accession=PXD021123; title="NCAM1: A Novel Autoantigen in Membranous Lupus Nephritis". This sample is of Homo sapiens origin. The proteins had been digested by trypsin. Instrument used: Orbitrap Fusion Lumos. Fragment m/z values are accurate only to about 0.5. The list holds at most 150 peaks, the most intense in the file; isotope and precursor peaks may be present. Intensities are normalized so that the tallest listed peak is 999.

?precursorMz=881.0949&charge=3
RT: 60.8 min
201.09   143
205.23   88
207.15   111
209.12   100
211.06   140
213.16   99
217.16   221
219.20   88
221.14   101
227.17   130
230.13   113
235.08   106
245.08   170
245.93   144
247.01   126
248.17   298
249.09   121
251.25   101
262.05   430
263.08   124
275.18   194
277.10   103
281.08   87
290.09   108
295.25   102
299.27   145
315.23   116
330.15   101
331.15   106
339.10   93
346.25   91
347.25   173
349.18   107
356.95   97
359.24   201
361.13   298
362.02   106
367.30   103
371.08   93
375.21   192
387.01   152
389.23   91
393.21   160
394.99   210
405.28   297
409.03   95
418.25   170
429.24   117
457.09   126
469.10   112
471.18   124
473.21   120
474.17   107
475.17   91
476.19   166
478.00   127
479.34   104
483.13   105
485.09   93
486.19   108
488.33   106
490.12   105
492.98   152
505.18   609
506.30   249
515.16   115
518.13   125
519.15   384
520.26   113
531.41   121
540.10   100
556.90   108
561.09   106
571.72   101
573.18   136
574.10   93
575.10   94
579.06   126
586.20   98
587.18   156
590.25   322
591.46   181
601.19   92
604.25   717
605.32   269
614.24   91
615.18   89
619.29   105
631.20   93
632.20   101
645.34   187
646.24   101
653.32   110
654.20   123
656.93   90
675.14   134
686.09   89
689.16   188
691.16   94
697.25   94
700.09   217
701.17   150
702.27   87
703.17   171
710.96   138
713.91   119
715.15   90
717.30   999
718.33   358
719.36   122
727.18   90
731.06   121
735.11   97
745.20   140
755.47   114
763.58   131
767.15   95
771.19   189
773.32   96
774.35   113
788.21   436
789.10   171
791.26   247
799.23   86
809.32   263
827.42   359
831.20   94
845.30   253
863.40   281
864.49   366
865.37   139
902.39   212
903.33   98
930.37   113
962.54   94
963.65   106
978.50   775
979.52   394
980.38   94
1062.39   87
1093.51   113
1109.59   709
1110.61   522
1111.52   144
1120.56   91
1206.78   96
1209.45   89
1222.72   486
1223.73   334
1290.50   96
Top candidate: NM(ox)VDQLANC(cam)EDILMNFLVSAVTK, 0.99
Theoretical neutral mass: 2640.2597 Da | Intensity explained: 38% | Cleavages seen: 15 of 22 | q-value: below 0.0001 | Order taken from the database: N1-M2, Q5-L6, E10-I12, F16-V18, T22-K23
Matched peaks:
y2: 248.17
y3: 347.25
y4: 418.25
y5: 505.18
y8: 864.49
y9: 978.50
y10: 1109.59
y11: 1222.72
b2: 262.05
b3: 361.13
b4: 476.19
b6: 717.30
b7: 788.21
b8: 902.39
b9: 1062.39
y2-18: 230.13
y3-17: 330.15
b2-17: 245.08
b5-18: 586.20
b5 or y6: 604.25
b3 isotope: 362.02
y5 isotope: 506.30
b6 isotope: 718.33
b7 isotope: 789.10
y8 isotope: 865.37
b8 isotope: 903.33
y9 isotope: 979.52
y10 isotope: 1110.61
y11 isotope: 1223.73